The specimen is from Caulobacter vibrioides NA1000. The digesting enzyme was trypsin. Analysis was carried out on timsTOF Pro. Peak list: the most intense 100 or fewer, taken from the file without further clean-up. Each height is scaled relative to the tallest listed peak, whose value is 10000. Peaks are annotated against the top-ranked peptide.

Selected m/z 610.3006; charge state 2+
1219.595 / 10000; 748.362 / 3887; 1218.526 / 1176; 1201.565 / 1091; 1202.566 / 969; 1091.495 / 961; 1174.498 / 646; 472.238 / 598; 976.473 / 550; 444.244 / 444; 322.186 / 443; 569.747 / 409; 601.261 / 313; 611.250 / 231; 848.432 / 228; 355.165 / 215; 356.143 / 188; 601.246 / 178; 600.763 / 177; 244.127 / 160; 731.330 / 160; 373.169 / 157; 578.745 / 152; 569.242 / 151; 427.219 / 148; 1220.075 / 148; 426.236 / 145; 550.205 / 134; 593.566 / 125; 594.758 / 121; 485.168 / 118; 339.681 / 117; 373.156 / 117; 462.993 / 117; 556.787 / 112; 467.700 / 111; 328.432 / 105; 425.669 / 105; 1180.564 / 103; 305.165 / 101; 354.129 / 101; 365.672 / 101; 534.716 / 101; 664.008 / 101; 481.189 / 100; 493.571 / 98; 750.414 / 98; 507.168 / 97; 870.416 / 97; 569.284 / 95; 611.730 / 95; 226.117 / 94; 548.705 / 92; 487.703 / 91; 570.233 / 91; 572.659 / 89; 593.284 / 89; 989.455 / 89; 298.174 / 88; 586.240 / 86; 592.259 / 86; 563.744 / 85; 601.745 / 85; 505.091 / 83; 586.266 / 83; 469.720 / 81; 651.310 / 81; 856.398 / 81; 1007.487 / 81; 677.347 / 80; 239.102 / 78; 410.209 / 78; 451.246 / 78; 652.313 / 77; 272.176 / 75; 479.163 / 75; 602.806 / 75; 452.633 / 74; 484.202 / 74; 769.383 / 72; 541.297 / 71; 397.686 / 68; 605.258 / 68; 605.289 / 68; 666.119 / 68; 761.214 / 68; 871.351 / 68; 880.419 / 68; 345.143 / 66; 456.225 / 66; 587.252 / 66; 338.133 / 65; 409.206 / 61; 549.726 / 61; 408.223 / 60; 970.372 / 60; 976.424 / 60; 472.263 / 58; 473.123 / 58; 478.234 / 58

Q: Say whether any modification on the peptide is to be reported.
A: No reportable modification.

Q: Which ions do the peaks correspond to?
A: y2 = 322.186, y5 = 651.310, y6 = 748.362, y8 = 976.473, y9 = 1091.495, b2 = 244.127, b3 = 373.169, b4 = 472.238, b5 = 569.284, y2-NH3 = 305.165, y6-NH3 = 731.330, y6-H2O++ = 365.672, b2-H2O = 226.117, b3-H2O = 355.165, b3-NH3 = 356.143, a4 = 444.244, a5 = 541.297, prec = 1219.595

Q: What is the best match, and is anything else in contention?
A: KDEVPAEEFR (99%)

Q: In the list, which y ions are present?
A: y2, y5, y6, y8 and y9.

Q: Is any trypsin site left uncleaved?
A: 1 found, after K1.

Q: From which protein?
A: Isoleucine--tRNA ligase (ileS, Q9AAA5), residues 129 to 138.